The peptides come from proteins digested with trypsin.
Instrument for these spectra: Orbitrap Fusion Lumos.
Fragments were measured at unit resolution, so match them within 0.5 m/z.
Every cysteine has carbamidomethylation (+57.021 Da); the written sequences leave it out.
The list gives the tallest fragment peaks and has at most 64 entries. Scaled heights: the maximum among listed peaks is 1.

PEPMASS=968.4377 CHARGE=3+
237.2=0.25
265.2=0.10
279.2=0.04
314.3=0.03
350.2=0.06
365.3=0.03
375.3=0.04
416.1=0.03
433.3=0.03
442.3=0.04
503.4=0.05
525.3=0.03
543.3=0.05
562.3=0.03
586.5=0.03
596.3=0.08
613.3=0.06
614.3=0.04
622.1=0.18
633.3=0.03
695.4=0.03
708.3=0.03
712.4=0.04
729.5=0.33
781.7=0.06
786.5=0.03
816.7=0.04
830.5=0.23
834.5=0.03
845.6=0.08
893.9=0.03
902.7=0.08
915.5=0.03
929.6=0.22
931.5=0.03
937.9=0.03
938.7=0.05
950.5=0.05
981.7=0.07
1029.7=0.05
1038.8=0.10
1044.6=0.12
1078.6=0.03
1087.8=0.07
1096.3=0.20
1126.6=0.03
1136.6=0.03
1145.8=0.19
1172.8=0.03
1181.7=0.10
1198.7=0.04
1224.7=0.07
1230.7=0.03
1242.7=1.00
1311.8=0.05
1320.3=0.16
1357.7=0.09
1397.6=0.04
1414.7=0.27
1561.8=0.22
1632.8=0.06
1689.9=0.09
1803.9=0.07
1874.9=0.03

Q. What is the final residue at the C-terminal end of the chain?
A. It is arginine (R).

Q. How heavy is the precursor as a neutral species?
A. 2902.291 Da, which is the difference m/z − 1.00728 multiplied by 3.

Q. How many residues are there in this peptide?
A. The peptide is 27 residues long.

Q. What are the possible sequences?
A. TYYDAVDNSANGAFGDPTDVTPEKAER (prob. 99%)

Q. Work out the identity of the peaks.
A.
a2	237.2
b2	265.2
y6 2+	365.3
y3	375.3
y4	503.4
b4-H2O	525.3
b4	543.3
b5-H2O	596.3
y11 2+	622.1
b6-H2O	695.4
y6-NH3	712.4
y6	729.5
y7	830.5
y16 2+	845.6
y17 2+	902.7
y8	929.6
y18 2+	937.9
y19 2+	981.7
y20 2+	1038.8
y9	1044.6
y21 2+	1096.3
y22 2+ or y10	1145.8
y11-H2O	1224.7
y11	1242.7
y25 2+	1320.3
y12	1357.7
y13	1414.7
y14	1561.8
y15	1632.8
y16	1689.9
y17	1803.9
y18	1874.9